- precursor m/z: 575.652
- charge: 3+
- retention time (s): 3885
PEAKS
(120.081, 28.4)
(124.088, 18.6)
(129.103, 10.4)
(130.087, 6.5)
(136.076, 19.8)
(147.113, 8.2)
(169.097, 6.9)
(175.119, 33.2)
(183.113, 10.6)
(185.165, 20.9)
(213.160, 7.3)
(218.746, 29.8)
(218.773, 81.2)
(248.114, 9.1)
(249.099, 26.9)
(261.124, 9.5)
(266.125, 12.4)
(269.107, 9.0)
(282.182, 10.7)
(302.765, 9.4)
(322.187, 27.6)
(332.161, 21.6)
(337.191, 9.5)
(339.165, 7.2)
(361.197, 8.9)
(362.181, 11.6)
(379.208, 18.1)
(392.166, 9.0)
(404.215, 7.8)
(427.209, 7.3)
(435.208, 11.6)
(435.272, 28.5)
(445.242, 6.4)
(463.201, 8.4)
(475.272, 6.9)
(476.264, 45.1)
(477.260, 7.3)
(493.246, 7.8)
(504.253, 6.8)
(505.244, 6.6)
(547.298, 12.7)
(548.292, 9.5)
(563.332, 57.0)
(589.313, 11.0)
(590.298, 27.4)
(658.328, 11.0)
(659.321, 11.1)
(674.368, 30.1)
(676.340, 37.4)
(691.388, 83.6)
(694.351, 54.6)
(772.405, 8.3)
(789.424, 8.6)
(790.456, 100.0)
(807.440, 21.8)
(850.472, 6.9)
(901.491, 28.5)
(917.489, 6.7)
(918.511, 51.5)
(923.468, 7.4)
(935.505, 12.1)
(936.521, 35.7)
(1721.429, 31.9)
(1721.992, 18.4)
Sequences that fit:
* QHLLDSLQVQQLFR (0.99)
Calculated monoisotopic mass: 1723.9370 Da | Matched intensity: 58% | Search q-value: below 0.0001 | Organism: Drosophila melanogaster | Order not shown by the fragments: Q1-H2, L4-S6
What each peak is: 790.456 y6, 691.388 y5, 563.332 y4, 694.351 b6, 918.511 y7, 676.340 b6-H2O, 175.119 y1, 674.368 y5-NH3, 435.272 y3, 901.491 y7-NH3, 120.081 imm F, 322.187 y2, 590.298 b5-NH3, 249.099 b2-NH3, 807.440 b7, 379.208 b3, 266.125 b2, 935.505 b8, 362.181 b3-NH3, 589.313 b5-H2O, 248.114 b2-H2O, 361.197 b3-H2O, 789.424 b7-H2O, 404.215 b7++, 339.165 b6-NH3++, 475.272 b4-NH3, 917.489 b8-H2O

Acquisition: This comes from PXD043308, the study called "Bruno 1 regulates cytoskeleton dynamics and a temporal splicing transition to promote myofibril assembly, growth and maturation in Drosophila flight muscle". The sample derives from Drosophila melanogaster. Sample conditions: material: flight muscle. Proteins were digested with trypsin. MS2 spectra: HCD, acquired on Q Exactive HF.